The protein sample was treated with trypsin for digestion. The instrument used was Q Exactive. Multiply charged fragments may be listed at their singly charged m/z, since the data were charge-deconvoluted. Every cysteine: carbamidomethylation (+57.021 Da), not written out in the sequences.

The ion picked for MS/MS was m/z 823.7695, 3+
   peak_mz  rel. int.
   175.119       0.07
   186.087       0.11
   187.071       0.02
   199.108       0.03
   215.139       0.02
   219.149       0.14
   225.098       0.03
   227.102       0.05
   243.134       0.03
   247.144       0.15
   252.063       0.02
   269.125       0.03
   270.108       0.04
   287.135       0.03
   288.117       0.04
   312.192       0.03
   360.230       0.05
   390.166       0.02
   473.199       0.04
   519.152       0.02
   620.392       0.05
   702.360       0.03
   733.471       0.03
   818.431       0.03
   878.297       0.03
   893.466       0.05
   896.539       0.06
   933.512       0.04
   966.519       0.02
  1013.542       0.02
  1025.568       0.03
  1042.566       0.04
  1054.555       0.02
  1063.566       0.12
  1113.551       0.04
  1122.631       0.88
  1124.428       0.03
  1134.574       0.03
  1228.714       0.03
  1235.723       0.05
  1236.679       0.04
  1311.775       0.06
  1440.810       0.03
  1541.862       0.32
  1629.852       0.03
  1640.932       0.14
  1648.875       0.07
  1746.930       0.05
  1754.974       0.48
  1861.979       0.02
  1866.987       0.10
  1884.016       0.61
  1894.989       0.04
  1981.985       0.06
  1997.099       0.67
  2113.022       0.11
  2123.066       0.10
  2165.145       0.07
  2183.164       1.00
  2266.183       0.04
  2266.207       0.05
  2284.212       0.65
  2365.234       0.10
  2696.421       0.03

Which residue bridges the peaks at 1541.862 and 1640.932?
A residue mass of 99.068, that of valine (V), matches the observed gap of 99.070.

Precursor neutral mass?
2468.287 Da = 3 × (m/z − 1.00728).

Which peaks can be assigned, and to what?
2183.164 (y20) | 1997.099 (y18) | 2284.212 (y21) | 1884.016 (y17) | 1754.974 (y16) | 1541.862 (y14) | 1640.932 (y15) | 1063.566 (y19²⁺) | 186.087 (b2) | 1866.987 (y17-NH3) | 2165.145 (y20-H2O) | 175.119 (y1) | 1311.775 (y12) | 2266.207 (y21-H2O) | 288.117 (int TGE) | 473.199 (b5) | 270.108 (b3-NH3) | 933.512 (y17-H2O²⁺) | 287.135 (b3) | 1440.810 (y13) | 243.134 (int EL) | 269.125 (b3-H2O) | 215.139 (int EL-CO) | 187.071 (int GE)

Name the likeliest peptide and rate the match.
NATGELENVTEAIVAEGLVEVRR (prob. 99%)

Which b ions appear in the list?
b2, b3 and b5.

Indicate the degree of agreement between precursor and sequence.
Computed m/z 823.7696, giving -0.2 ppm error.

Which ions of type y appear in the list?
y1, y12, y13, y14, y15, y16, y17, y18, y19, y20 and y21.

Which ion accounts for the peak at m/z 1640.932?
The peak at m/z 1640.932 is y15: the last 15 residues (VTEAIVAEGLVEVRR), charge 1+.